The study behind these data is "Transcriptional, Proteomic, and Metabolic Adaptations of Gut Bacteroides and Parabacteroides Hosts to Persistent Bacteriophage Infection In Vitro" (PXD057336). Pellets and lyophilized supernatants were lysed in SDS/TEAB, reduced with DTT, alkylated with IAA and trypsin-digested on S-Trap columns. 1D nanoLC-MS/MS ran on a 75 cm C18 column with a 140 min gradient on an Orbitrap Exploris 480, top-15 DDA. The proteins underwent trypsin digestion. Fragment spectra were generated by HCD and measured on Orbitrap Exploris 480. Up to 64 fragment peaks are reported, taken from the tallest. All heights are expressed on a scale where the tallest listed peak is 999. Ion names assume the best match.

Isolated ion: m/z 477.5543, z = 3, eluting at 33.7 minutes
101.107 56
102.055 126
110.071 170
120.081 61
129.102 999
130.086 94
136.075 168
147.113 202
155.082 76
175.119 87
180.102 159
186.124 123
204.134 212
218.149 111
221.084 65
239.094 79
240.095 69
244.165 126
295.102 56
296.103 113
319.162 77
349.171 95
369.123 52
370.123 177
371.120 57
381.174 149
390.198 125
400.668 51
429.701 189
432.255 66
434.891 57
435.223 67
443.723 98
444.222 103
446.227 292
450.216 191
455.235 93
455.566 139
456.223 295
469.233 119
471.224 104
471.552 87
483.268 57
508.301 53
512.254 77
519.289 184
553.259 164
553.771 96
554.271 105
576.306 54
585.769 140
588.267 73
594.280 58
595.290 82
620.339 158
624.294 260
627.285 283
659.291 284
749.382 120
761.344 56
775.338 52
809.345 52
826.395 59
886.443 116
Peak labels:
175.119: y1
432.255: y4
519.289: y5
620.339: y6
749.382: y7
886.443: y8
443.723: y8^2
512.254: y9^2
585.769: y10^2
659.291: y11^2
553.771: y10-64^2
627.285: y11-64^2
456.223: prec-64^3
471.552: prec-18^3
102.055: immonium E
110.071: immonium H
444.222: y8^2 13C
554.271: y10-64^2 13C
Possible identities:
1. LM(ox)M(ox)HHETSASVR	very high, 99%
Molecular formula: C57H95N19O20S2; Monoisotopic mass: 1429.6442 Da; Matched intensity: 31%; Bonds covered: 9 of 11; Observed mass: 1429.641 Da; Stretches of unproven order: A9-V11
Apparently also in the isolation window: GKSEADAM(ox)AYADGK (3+, m/z 477.21): y1 147.113, b2 186.124, y2 204.134, y3 319.162, y4 390.198, y5 553.259, b6 588.267